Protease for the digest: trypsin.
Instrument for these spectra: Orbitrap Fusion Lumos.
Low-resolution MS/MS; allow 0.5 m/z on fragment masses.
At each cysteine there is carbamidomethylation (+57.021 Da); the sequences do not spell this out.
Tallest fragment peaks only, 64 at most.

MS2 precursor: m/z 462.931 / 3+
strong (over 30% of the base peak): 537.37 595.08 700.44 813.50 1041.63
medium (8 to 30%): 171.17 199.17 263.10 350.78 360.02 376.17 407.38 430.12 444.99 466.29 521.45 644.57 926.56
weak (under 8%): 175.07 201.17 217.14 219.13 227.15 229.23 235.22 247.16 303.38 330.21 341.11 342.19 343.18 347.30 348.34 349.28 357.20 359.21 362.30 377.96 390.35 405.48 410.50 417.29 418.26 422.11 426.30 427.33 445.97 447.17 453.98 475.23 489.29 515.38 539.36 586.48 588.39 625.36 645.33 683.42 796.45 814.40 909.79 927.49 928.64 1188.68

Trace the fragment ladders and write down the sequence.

Taking the precursor at m/z 462.931 with its charge of 3+, we get a neutral mass of 1385.771 Da.

y series, read from the C-terminus, beginning at water plus a proton (19.018):
y1 175.07: +156.05 = R
y2 303.38: +128.31 = K/Q
y3 466.29: +162.91 = Y
y4 537.37: +71.08 = A
y5 700.44: +163.07 = Y
y6 813.50: +113.06 = L/I
y7 926.56: +113.06 = L/I
y8 1041.63: +115.07 = D
y9 1188.68: +147.05 = F
From the end of the y ladder to the whole peptide (MH+): 198.10 = a gap that fits P + T, or V + V (order open)

Sequence with mass gaps: [gap 198.10]FDLLYAY(K/Q)R. L is written for L/I.

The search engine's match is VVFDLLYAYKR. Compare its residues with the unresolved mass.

- VV: calculated 198.137, observed 198.10
The peptide's calculated mass is 1385.771 Da.

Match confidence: 0.99
Matched peaks: a2 (171.17), y1 (175.07), b2 (199.17), y2 (303.38), y5 2+ (350.78), y6 2+ (407.38), y10 3+ (430.12), y3 (466.29), y8 2+ (521.45), y4 (537.37), y9 2+ (595.08), y10 2+ (644.57), y5-NH3 (683.42), y5 (700.44), y6 (813.50), y6 isotope (814.40), y7 (926.56), y7 isotope (927.49), y8 (1041.63), y9 (1188.68)